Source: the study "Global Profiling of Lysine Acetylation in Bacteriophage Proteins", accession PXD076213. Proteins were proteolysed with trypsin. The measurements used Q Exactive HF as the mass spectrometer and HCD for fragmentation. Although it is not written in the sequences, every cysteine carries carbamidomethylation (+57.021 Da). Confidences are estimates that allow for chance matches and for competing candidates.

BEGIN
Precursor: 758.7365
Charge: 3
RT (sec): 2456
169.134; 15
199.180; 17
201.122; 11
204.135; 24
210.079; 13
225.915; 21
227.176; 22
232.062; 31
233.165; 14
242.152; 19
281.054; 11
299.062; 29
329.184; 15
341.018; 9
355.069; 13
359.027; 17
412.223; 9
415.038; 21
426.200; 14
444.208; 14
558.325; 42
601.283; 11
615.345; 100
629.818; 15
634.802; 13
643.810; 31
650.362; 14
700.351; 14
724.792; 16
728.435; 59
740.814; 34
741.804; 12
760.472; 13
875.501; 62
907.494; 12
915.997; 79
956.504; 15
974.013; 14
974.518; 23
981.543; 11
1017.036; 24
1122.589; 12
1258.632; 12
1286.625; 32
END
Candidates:
- AGLSDPNRPSGSFLFLGPTGVGK	fairly confident, 90%
PTMs: none
Formula: C102H160N28O31
Bond coverage: 9 of 22
Identified fragments:
y2 204.135
y6 558.325
y7 615.345
y8 728.435
y9 875.501
y18(2+) 915.997
y20(2+) 1017.036
b3 242.152
b4 329.184
b5 444.208
b13 1286.625
b13(2+) 643.810
b14(2+) 700.351
y18-17(2+) 907.494
b5-18 426.200
b13-18(2+) 634.802
LS internal 201.122
PTGVG internal 412.223